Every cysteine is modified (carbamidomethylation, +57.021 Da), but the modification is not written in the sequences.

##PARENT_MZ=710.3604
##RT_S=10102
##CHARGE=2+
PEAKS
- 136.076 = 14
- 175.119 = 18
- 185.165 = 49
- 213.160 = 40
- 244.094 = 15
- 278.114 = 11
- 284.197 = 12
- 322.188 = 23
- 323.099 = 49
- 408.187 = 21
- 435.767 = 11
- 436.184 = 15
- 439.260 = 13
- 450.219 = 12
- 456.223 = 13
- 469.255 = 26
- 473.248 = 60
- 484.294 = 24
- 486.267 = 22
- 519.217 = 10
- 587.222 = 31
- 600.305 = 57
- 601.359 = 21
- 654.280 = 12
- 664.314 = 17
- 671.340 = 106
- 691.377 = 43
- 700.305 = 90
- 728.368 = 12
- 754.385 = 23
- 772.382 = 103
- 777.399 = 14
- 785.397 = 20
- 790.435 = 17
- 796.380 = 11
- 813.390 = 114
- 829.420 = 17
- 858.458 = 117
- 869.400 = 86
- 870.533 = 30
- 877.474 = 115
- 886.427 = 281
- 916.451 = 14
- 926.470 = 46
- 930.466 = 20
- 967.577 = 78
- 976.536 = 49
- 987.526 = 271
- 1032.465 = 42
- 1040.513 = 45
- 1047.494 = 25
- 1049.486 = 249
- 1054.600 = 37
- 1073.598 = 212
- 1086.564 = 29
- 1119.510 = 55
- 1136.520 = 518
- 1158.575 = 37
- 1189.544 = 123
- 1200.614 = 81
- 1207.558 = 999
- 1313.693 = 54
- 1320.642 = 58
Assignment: VLASYNTAMFFR [99%]
Modified residues: none | Theoretical neutral mass: 1418.7017 Da | Mass error: +3.2 ppm | Explained intensity: 57% | Backbone bonds with an ion: 10 of 11 | Organism: Toxoplasma gondii | Order not shown by the fragments: A8-M9
Fragment assignments: imm Y at 136.076; y(1) at 175.119; a(2) at 185.165; b(2) at 213.160; YN internal at 278.114; b(3) at 284.197; y(2) at 322.188; ASYN internal at 436.184; y(3) at 469.255; y(5) at 671.340; y(6) at 772.382; y(7)-NH3 at 869.400; y(7) at 886.427; y(8)-NH3 at 1032.465; y(8) at 1049.486; y(9) at 1136.520; y(10)-H2O at 1189.544; y(10) at 1207.558; y(11) at 1320.642
Likely also present: HGYDNLLLNVEWAKPSNR/3 at m/z 709.37, with y(4) at 473.248; b(5) at 587.222; b(6) at 700.305; b(7) at 813.390; y(7) at 858.458; b(8) at 926.470; b(9) at 1040.513; y(9) at 1086.564; y(10) at 1200.614; y(11) at 1313.693

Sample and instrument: Species in the dataset: Homo sapiens and Toxoplasma gondii RH. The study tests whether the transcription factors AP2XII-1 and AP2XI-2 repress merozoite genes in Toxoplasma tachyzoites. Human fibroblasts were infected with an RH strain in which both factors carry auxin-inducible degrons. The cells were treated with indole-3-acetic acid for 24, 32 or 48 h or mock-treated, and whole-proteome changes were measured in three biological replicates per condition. Enzyme used for proteolysis: trypsin. MS/MS acquired on Q Exactive HF.